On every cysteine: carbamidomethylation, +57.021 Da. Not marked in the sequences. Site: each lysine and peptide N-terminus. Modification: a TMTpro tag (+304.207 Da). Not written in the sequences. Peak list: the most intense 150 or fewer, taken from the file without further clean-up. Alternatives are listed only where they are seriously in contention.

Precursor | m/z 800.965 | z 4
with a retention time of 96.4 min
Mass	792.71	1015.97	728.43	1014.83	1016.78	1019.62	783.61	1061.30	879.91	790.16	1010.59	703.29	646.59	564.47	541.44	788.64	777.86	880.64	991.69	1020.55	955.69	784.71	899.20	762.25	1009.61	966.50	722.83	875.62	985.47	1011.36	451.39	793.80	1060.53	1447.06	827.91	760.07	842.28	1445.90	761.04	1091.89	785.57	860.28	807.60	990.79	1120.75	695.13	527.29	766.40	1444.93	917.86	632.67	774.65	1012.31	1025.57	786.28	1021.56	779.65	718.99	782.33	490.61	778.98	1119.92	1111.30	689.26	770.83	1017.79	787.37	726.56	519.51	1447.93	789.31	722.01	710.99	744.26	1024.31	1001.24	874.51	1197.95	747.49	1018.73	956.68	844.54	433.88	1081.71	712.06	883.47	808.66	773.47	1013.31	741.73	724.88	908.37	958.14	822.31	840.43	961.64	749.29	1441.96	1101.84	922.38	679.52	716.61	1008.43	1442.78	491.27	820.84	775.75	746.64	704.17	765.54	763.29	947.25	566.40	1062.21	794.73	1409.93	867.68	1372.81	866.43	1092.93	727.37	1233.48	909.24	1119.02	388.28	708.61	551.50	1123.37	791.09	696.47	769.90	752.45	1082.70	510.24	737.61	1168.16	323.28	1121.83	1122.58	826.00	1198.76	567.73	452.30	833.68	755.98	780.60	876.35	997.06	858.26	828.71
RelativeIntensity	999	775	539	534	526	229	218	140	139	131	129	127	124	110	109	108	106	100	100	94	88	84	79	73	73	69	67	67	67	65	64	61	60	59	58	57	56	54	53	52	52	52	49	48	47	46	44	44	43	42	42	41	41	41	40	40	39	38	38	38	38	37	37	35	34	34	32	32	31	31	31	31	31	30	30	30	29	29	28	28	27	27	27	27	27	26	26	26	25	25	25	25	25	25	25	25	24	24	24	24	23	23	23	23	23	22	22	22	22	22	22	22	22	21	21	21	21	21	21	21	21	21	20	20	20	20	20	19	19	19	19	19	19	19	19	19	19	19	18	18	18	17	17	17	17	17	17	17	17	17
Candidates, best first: {"KENTPLLNCAKPDQDIK": "very strong"}
Modifications: only the fixed ones | Protein's organism: Homo sapiens
What each peak is:
728.43	b11+++
1019.62	y6
879.91	b15+++
703.29	b7++
646.59	b6++
564.47	y2
541.44	b4++
1020.55	y6 M+1
955.69	y11++
451.39	y1
807.60	y4
1081.71	b4
808.66	y4 M+1
679.52	y3
1082.70	b4 M+1
452.30	y1 M+1

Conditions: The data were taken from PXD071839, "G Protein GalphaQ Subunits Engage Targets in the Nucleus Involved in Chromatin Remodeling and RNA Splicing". organism=Homo sapiens. The sample: strain: HEK293A; material: cells; extract: streptavidin pulldown of biotinylated proteins; multiplexed conditions: Galphaq(Q209L)-TurboID, Galphaq(wild type)-TurboID, TurboID-CaaX control. The proteins underwent trypsin digestion. Tandem mass spectra were obtained on Orbitrap Fusion by means of CID fragmentation. Fragment tolerance: 0.5 m/z.